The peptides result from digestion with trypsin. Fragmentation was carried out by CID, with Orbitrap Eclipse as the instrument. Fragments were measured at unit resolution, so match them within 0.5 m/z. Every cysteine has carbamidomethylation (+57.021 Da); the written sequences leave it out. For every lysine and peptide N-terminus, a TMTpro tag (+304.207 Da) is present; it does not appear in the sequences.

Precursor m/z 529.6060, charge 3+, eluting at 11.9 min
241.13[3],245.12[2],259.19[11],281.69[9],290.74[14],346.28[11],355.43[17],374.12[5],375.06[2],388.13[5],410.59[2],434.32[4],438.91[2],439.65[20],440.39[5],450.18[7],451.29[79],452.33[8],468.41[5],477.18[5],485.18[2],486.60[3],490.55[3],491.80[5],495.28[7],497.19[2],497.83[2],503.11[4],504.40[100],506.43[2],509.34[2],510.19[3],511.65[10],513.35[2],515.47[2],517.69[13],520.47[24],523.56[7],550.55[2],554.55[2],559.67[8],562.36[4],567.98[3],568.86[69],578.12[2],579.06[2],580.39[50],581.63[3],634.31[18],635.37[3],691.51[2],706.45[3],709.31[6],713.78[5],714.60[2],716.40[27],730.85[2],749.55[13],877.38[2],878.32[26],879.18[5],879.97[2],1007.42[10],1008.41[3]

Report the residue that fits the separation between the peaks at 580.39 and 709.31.
The separation is 128.92, consistent with glutamate (E) at residue mass 129.04.

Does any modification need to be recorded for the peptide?
No, there is none to report.

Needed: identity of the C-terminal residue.
K, lysine.

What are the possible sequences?
1. EAEDEEEK (very high, 98%)

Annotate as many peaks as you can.
| m/z | ion |
|---|---|
| 290.74 | y2++ |
| 355.43 | y3++ |
| 439.65 | b5++ |
| 451.29 | y1 |
| 452.33 | y1 13C |
| 504.40 | b6++ |
| 559.67 | b7-H2O++ |
| 562.36 | y2-H2O |
| 568.86 | b7++ |
| 580.39 | y2 |
| 634.31 | b3 |
| 635.37 | b3 13C |
| 709.31 | y3 |
| 749.55 | b4 |
| 878.32 | b5 |
| 879.18 | b5 13C |
| 1007.42 | b6 |
| 1008.41 | b6 13C |

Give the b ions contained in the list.
b3, b4, b5, b6 and b7.